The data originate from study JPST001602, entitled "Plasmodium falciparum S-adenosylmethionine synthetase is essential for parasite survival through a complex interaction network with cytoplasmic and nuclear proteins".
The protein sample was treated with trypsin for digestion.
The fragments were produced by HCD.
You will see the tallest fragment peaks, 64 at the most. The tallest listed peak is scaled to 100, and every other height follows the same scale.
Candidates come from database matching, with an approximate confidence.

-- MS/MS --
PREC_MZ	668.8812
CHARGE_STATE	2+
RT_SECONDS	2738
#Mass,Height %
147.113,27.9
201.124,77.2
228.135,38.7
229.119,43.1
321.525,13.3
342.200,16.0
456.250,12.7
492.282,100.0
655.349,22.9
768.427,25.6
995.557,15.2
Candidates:
  DIINLLYPFTK: 99%
Chemical formula: C65H101N13O17; Calculated monoisotopic mass: 1335.7438 Da; Share of listed intensity explained: 97%; Bond coverage: 7 of 10; Measured neutral mass: 1335.748 Da; Stretches of unproven order: D1-I2, P8-T10
Explained peaks: y1 = 147.113; a2 = 201.124; IN internal = 228.135; b2 = 229.119; b3 = 342.200; b4 = 456.250; y4 = 492.282; y5 = 655.349; y6 = 768.427; y8 = 995.557